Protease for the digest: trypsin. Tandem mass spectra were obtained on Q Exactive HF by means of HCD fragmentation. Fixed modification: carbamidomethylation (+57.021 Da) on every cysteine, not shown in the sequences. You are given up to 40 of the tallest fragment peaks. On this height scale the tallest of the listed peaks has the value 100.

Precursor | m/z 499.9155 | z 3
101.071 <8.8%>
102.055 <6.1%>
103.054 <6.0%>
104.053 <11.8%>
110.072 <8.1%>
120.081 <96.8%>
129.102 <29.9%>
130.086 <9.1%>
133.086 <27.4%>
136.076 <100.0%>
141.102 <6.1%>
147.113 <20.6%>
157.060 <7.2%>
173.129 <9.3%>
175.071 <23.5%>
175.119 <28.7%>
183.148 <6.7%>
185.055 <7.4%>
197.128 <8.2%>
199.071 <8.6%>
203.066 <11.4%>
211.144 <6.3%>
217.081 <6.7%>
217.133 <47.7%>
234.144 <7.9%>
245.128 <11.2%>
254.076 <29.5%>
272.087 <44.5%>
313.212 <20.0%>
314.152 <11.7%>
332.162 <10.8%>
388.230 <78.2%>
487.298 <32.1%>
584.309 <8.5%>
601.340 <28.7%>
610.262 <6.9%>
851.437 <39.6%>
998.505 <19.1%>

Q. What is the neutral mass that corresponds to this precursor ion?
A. Multiplying (m/z − 1.00728) by 3 gives a neutral mass of 1496.725 Da.

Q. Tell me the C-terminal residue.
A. Residue: arginine (R).

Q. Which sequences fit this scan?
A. DSSIPFSYNVGGVR
Confidence in the match: 0.99

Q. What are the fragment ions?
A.
ion	m/z
immonium F	120.081
immonium Y	136.076
a2	175.071
y1	175.119
internal-IP-CO	183.148
b2-H2O	185.055
b2	203.066
internal-IP	211.144
internal-PF-CO	217.133
internal-PF	245.128
b3-H2O	272.087
internal-PFS-H2O	314.152
internal-PFS	332.162
y4	388.230
y5	487.298
y6-NH3	584.309
y6	601.340
y8	851.437
y9	998.505

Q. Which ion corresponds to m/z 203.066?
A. Peak at m/z 203.066, assigned b2: the first 2 residues (DS), charge 1+.

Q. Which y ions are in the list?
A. y1, y4, y5, y6, y8 and y9.

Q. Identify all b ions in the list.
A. b2.

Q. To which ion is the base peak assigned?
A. The peak at m/z 136.076 is the ion immonium Y, which here means the immonium ion of tyrosine.